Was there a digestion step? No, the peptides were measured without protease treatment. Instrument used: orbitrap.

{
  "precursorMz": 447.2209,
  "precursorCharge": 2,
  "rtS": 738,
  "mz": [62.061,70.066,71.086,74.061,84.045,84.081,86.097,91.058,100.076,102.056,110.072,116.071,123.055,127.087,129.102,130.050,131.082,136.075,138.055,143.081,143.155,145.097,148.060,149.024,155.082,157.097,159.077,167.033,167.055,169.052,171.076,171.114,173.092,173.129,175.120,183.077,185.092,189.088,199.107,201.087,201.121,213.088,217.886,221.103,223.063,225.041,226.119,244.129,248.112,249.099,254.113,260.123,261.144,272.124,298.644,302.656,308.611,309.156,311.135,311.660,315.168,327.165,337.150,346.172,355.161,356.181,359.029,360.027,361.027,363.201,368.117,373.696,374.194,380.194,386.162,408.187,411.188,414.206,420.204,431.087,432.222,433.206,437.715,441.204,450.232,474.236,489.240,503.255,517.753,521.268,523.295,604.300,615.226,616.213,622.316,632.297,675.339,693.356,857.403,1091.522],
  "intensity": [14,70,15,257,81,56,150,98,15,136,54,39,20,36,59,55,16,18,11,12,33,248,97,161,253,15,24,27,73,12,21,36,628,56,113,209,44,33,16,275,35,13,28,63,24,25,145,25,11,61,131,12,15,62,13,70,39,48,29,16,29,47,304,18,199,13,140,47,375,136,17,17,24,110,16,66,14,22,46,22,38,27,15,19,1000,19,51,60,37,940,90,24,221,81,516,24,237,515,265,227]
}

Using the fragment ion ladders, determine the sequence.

Precursor at m/z 447.2209 and 2+, hence neutral mass 892.427 Da.

y ions, from the C-terminus, starting at water plus a proton (19.018):
y1 175.120: +156.102 = R
y3 363.201: +188.081 = perhaps G + M, or S + T (order unknown)
y4 450.232: +87.031 = S
y5 521.268: +71.036 = A
y6 622.316: +101.048 = T
y7 693.356: +71.040 = A
Taking the last y ion from MH+ leaves 200.08 = perhaps A + E, or C + P (order unknown)

Beginning at a proton (1.007), read the b ions from the N-terminus:
b2 201.087: +200.080 = perhaps A + E, or C + P (order unknown)
b3 272.124: +71.037 = A
b? 632.297: +360.173 = an unassigned stretch
The gap from the last b ion to the whole peptide (MH+, less water) is 243.13, which corresponds to perhaps D + K, or R + S (order unknown)

Between the cleavages of b 632.297 and y 363.201, by the precursor mass: 101.06 = T
Between the cleavages of b 632.297 and y 175.120, by the precursor mass: 87.02 = S

Partial sequence: {200.080}ATASTSR.

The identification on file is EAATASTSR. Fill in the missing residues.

The gap of 200.080 is EA, calculated 200.080.
The whole peptide comes to 892.425 Da, against 892.427 measured.

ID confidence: high
Annotated peaks:
m/z 74.061: immonium T
m/z 84.045: immonium E-H2O
m/z 102.056: a(1)+
m/z 131.082: internal-AS-CO
m/z 143.081: internal-AA
m/z 159.077: internal-AS
m/z 171.076: internal-ST-H2O
m/z 173.092: a(2)+
m/z 175.120: y(1)+
m/z 183.077: b(2)-H2O+
m/z 189.088: internal-ST
m/z 201.087: b(2)+
m/z 244.129: a(3)+
m/z 254.113: b(3)-H2O+
m/z 260.123: internal-TAS
m/z 272.124: b(3)+
m/z 302.656: y(6)-H2O++
m/z 311.660: y(6)++
m/z 315.168: internal-AATA
m/z 346.172: y(3)-NH3+
m/z 355.161: b(4)-H2O+
m/z 363.201: y(3)+
m/z 373.696: y(8)-H2O++
m/z 432.222: y(4)-H2O+
m/z 433.206: y(4)-NH3+
m/z 450.232: y(4)+
m/z 503.255: y(5)-H2O+
m/z 521.268: y(5)+
m/z 604.300: y(6)-H2O+
m/z 622.316: y(6)+
m/z 632.297: b(7)+
m/z 675.339: y(7)-H2O+
m/z 693.356: y(7)+